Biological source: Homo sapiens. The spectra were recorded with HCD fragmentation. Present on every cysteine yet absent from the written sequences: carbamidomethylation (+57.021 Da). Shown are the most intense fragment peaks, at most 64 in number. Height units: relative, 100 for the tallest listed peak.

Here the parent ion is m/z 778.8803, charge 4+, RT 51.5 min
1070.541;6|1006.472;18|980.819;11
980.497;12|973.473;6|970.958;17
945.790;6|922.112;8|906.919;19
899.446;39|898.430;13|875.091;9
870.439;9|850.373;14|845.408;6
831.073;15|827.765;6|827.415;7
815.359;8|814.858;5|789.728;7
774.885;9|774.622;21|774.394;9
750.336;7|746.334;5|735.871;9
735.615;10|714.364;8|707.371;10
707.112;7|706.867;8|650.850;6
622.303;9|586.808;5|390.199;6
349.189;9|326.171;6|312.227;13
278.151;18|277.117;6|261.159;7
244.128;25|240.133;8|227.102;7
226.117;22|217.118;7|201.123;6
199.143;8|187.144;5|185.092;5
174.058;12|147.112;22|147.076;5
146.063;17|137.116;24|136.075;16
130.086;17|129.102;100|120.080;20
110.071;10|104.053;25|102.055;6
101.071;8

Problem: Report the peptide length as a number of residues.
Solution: Number of residues: 27.

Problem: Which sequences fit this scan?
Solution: [+42.0106]-MDKSELVQKAKLAEQAERYDDMAAAMK
Probability: 99%
Other contenders: nothing close

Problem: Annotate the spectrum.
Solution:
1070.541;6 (y19 2+)|1006.472;18 (y18 2+)|980.819;11 (none)
980.497;12 (y26 3+)|973.473;6 (b8)|970.958;17 (y17 2+)
945.790;6 (b25 3+)|922.112;8 (b24 3+)|906.919;19 (y16 2+)
899.446;39 (y24 3+)|898.430;13 (b23 3+)|875.091;9 (none)
870.439;9 (y23 3+)|850.373;14 (y15 2+)|845.408;6 (b7)
831.073;15 (b21 3+)|827.765;6 (none)|827.415;7 (y22 3+)
815.359;8 (y14 2+ isotope)|814.858;5 (y14 2+)|789.728;7 (y21 3+)
774.885;9 (none)|774.622;21 (parent-NH3 4+)|774.394;9 (none)
750.336;7 (y13 2+)|746.334;5 (b6)|735.871;9 (y26 4+ isotope)
735.615;10 (y26 4+)|714.364;8 (none)|707.371;10 (none)
707.112;7 (none)|706.867;8 (none)|650.850;6 (b11 2+)
622.303;9 (y6)|586.808;5 (b10 2+)|390.199;6 (none)
349.189;9 (y3)|326.171;6 (none)|312.227;13 (none)
278.151;18 (y2)|277.117;6 (none)|261.159;7 (none)
244.128;25 (DK internal)|240.133;8 (none)|227.102;7 (none)
226.117;22 (none)|217.118;7 (none)|201.123;6 (none)
199.143;8 (none)|187.144;5 (none)|185.092;5 (none)
174.058;12 (b1)|147.112;22 (y1)|147.076;5 (none)
146.063;17 (a1)|137.116;24 (none)|136.075;16 (Y immonium)
130.086;17 (y1-NH3)|129.102;100 (y1-H2O)|120.080;20 (none)
110.071;10 (none)|104.053;25 (M immonium)|102.055;6 (E immonium)
101.071;8 (Q immonium)